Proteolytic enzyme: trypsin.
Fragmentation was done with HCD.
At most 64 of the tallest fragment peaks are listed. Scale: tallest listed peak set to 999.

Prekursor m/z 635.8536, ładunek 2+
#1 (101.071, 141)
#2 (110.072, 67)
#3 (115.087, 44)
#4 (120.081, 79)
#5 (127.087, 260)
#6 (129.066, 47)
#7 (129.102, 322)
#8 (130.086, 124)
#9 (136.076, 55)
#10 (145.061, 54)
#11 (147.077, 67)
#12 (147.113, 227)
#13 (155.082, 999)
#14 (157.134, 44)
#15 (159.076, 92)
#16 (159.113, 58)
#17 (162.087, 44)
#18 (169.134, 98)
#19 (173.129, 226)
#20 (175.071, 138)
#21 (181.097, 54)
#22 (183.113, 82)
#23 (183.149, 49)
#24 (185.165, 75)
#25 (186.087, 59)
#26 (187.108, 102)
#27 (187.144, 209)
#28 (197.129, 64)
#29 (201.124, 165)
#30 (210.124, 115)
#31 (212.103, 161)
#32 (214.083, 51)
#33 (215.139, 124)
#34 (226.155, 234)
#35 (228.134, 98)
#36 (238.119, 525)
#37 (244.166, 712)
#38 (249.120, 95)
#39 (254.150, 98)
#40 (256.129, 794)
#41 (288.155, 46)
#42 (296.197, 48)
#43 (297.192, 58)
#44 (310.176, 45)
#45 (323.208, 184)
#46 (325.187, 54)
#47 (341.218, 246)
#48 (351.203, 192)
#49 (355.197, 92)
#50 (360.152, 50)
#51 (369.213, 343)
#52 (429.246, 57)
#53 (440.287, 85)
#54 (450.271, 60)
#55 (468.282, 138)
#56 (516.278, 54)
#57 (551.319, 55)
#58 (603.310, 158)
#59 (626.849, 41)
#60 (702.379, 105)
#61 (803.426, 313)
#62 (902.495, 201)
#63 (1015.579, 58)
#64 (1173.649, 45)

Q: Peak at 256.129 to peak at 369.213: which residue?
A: The gap amounts to 113.084; the matching residue is leucine or isoleucine (L/I) at residue mass 113.084.

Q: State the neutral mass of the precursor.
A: First m/z − 1.00728, then × 2: 1269.693 Da.

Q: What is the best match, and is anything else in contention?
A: PGTLVTVSSGQPK
P(correct): 99%

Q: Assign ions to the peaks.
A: 101.07 -> imm(Q); 127.09 -> a(2); 129.10 -> y(1)-H2O; 130.09 -> y(1)-NH3; 145.06 -> internal SG; 147.08 -> internal SS-CO; 147.11 -> y(1); 155.08 -> b(2); 159.08 -> internal GT; 159.11 -> internal VS-CO; 173.13 -> internal VT-CO; 175.07 -> internal SS; 183.11 -> internal VT-H2O; 186.09 -> internal GQ; 187.11 -> internal VS; 187.14 -> internal TL-CO; 197.13 -> internal TL-H2O; 201.12 -> internal VT; 215.14 -> internal TL; 226.16 -> y(2)-H2O; 228.13 -> a(3); 238.12 -> b(3)-H2O; 244.17 -> y(2); 256.13 -> b(3); 288.16 -> internal TVS; 341.22 -> a(4); 351.20 -> b(4)-H2O; 355.20 -> y(3)-NH3; 360.15 -> internal SSGQ; 369.21 -> b(4); 429.25 -> y(4); 440.29 -> a(5); 450.27 -> b(5)-H2O; 468.28 -> b(5); 516.28 -> y(5); 551.32 -> b(6)-H2O; 603.31 -> y(6); 626.85 -> p-H2O++; 702.38 -> y(7); 803.43 -> y(8); 902.50 -> y(9); 1015.58 -> y(10); 1173.65 -> y(12)

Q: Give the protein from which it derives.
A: IgG heavy chain VDJ region (A0A0C6G052, Oryctolagus cuniculus), residues 113 to 125; it is shared, with other genes numbering 9.

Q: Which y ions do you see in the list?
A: y1, y2, y4, y5, y6, y7, y8, y9, y10 and y12.

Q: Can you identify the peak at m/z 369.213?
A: m/z 369.213 represents b(4), namely the first 4 residues (PGTL), charge 1+.

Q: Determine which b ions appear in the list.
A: b2, b3, b4 and b5.